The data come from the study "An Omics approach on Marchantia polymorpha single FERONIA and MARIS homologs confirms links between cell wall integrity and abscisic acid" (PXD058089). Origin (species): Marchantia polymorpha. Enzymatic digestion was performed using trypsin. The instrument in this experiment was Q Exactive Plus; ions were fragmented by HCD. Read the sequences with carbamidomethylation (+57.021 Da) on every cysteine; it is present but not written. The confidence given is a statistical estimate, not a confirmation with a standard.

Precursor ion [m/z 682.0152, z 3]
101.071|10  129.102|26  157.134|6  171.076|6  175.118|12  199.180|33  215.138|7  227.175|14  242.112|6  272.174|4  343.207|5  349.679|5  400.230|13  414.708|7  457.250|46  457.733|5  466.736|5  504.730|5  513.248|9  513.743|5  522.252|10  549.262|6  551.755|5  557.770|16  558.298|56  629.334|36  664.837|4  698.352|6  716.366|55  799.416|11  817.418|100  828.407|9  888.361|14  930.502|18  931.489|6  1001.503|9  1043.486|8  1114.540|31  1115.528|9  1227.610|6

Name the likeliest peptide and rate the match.
* IIKDDQDSQAITSATGGPAR: secure, 99%

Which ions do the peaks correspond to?
101.071 (imm Q), 175.118 (y1), 199.180 (a2), 215.138 (internal IT), 227.175 (b2), 343.207 (y3), 349.679 (y8-H2O 2+), 400.230 (y4), 414.708 (b7 2+), 457.250 (y5), 513.248 (b9-H2O 2+), 513.743 (b9-NH3 2+), 522.252 (b9 2+), 549.262 (b10-NH3 2+), 557.770 (b10 2+), 558.298 (y6), 629.334 (y7), 664.837 (b12 2+), 698.352 (y8-H2O), 716.366 (y8), 817.418 (y9), 828.407 (b7), 930.502 (y10), 1114.540 (b10), 1227.610 (b11)

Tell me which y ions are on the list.
y1, y3, y4, y5, y6, y7, y8, y9 and y10.

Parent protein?
CHCH domain-containing protein (AXG93_2490s1440, A0A176W6K6), residues 46 to 65.

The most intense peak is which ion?
Peak at m/z 817.418, assigned y9: the last 9 residues (TSATGGPAR), charge 1+.

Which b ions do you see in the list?
b2, b7, b9, b10, b11 and b12.